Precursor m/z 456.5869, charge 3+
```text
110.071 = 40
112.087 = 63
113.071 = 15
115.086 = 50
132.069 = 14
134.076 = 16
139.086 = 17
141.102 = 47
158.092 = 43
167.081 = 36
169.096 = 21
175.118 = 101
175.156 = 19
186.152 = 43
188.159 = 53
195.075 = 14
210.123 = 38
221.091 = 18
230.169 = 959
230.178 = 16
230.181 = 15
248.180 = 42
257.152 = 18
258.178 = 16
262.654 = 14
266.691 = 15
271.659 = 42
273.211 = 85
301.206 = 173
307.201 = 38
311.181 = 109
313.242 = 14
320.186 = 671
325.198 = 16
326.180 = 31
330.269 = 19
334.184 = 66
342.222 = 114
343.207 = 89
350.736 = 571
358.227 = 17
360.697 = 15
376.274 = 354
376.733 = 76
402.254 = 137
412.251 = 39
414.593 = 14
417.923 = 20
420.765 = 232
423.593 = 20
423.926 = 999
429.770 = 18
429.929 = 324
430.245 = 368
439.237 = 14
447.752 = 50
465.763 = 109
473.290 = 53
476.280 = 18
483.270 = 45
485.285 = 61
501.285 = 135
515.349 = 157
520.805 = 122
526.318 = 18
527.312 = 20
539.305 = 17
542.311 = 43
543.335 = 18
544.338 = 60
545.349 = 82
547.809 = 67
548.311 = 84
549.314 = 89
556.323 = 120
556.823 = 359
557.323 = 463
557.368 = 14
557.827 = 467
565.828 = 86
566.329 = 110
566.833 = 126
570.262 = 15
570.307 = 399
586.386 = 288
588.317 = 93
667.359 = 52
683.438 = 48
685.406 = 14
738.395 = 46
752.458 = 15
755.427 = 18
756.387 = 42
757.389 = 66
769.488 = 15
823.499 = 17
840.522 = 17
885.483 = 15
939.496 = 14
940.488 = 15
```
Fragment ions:
m/z 112.09: imm R-NH3
m/z 141.10: internal PA-CO
m/z 169.10: internal PA
m/z 230.17: whole tag
m/z 258.18: y(2)-NH3²⁺
m/z 266.69: y(2)²⁺
m/z 273.21: a(1)
m/z 301.21: b(1)
m/z 325.20: internal PAR
m/z 342.22: y(4)-NH3²⁺
m/z 350.74: y(4)²⁺
m/z 376.27: y(1)
m/z 402.25: a(2)
m/z 420.77: y(6)-H3PO4²⁺
m/z 423.93: precursor-H3PO4³⁺
m/z 430.25: b(2)
m/z 447.75: b(7)-H3PO4²⁺
m/z 473.29: a(3)
m/z 483.27: b(3)-H2O
m/z 485.29: y(7)-H3PO4²⁺
m/z 501.29: b(3)
m/z 515.35: y(2)-NH3
m/z 570.31: b(4)-H3PO4
m/z 586.39: y(3)-NH3
m/z 667.36: b(5)-H3PO4
m/z 683.44: y(4)-NH3
m/z 738.40: b(6)-H3PO4
m/z 769.49: y(5)-H3PO4
m/z 840.52: y(6)-H3PO4
Interpretation: (+229.16)-AEAS(+79.97)PARK(+229.16)
P(correct): 99%
PTMs: a TMT 6/10/11-plex tag on the N-terminus, phosphorylation on S4 and a TMT 6/10/11-plex tag on K8
Elemental formula: C50[13C]8H101N14[15N]2O19P
Precursor mass error: +1.0 ppm
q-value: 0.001
From protein: TRAF3-interacting protein 1 (CHLRE_11g467739v5, A8JBY2)
Protein's organism: Chlamydomonas reinhardtii
Neutral mass: 1366.739 Da
Order taken from the database: P5-A6

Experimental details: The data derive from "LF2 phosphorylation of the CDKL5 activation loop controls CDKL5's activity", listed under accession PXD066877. The biological material was derived from Chlamydomonas reinhardtii. Sample details: method: TMT 6-plex, Q Exactive Plus. Proteins were subjected to digestion with trypsin. Fragmentation: HCD.